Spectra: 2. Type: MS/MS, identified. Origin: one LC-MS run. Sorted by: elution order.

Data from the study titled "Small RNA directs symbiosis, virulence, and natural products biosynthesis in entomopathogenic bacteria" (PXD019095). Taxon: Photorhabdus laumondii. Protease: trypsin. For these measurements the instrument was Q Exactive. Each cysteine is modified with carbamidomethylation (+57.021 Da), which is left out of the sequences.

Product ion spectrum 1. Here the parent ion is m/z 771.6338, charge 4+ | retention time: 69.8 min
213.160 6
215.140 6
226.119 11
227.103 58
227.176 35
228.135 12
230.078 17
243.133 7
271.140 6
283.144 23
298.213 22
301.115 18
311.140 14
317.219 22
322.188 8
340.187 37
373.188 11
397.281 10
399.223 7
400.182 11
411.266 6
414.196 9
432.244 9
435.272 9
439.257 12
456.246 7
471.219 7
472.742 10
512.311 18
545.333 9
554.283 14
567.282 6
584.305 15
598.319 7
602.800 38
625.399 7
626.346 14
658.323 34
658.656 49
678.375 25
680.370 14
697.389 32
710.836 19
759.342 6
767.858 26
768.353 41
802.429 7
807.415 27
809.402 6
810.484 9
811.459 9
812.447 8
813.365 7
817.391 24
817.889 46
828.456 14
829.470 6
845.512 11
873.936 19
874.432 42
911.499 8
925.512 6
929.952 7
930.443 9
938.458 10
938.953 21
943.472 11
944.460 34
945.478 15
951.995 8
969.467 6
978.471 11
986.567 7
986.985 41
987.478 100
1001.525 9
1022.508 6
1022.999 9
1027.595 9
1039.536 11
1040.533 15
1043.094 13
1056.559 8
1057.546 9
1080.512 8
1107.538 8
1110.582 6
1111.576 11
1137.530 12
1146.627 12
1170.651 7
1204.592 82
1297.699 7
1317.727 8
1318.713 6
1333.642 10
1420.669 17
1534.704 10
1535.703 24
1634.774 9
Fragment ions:
ion	m/z
internal-LV	213.16
internal-EL-CO	215.14
internal-PE	227.10
b2	227.18
internal-LN	228.14
internal-ND	230.08
internal-EL	243.13
b3	298.21
internal-NDA	301.12
y2	322.19
internal-PEL	340.19
b4	397.28
internal-AVND	400.18
internal-NDAL	414.20
y3	435.27
internal-PELV	439.26
y7++	472.74
y8++	554.28
y9++	602.80
b6	626.35
y10-H2O++	658.32
y16+++	658.66
y5	678.38
b7-NH3	680.37
b7	697.39
y11++	710.84
y12-H2O++	759.34
y12++	768.35
y6	807.42
b8	810.48
y13++	817.89
y14++	874.43
y15-H2O++	929.95
y15-NH3++	930.44
y15++	938.95
y7	944.46
y7 iso1	945.48
y16-H2O++	978.47
y16++	987.48
b10-NH3	1022.51
y17++	1023.00
b10	1039.54
y18++	1080.51
y8	1107.54
b11	1110.58
y19++	1137.53
y9	1204.59
y10	1333.64
y11	1420.67
y12	1535.70
y13	1634.77
Candidate: IIAVNDALNDAPELVN(+0.98)SEPYHEGWLFR (0.85)

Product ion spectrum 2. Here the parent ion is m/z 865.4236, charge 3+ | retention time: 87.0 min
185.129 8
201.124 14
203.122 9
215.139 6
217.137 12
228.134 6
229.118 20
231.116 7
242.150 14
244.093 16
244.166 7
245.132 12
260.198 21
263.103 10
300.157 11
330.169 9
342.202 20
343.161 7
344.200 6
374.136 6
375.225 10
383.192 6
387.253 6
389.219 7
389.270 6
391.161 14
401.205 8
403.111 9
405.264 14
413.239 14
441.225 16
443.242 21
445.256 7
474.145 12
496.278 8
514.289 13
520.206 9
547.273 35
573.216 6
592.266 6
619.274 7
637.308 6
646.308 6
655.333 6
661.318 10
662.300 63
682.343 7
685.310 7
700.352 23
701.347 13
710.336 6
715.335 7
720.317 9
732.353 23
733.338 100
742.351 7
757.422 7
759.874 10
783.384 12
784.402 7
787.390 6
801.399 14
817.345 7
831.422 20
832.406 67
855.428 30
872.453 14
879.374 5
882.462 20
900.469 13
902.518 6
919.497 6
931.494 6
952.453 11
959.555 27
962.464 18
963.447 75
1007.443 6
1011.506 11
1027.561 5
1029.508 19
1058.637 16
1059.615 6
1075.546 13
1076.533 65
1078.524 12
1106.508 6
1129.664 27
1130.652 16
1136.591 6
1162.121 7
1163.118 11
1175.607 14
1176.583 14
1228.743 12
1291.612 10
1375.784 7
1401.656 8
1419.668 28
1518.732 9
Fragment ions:
ion	m/z
internal-IA	185.13
a2	201.12
internal-MV-CO	203.12
internal-LM-CO	217.14
internal-QV	228.13
b2	229.12
internal-MV	231.12
internal-DQ	244.09
internal-LM	245.13
y2	260.20
internal-FD	263.10
internal-DIA	300.16
internal-ETV	330.17
b3	342.20
internal-DQV	343.16
internal-VLM	344.20
y3	375.23
internal-FDQ	391.16
internal-DIAT	401.21
internal-N(+0.98)GDD	403.11
b4	413.24
b5-H2O	496.28
b5	514.29
internal-EFDQ	520.21
y5	547.27
y6	662.30
b7-H2O	682.34
b7	700.35
b7 iso1	701.35
y7	733.34
y14++	783.38
b8	801.40
y8	832.41
b9-H2O	882.46
b9	900.47
y9	963.45
b10-H2O	1011.51
b10	1029.51
y10	1076.53
y11	1175.61
b11	1176.58
b12	1291.61
b13-H2O	1401.66
b13	1419.67
b14	1518.73
Candidate: LDIATGETVEFDQVLMVAN(+0.98)GDDIK (0.99)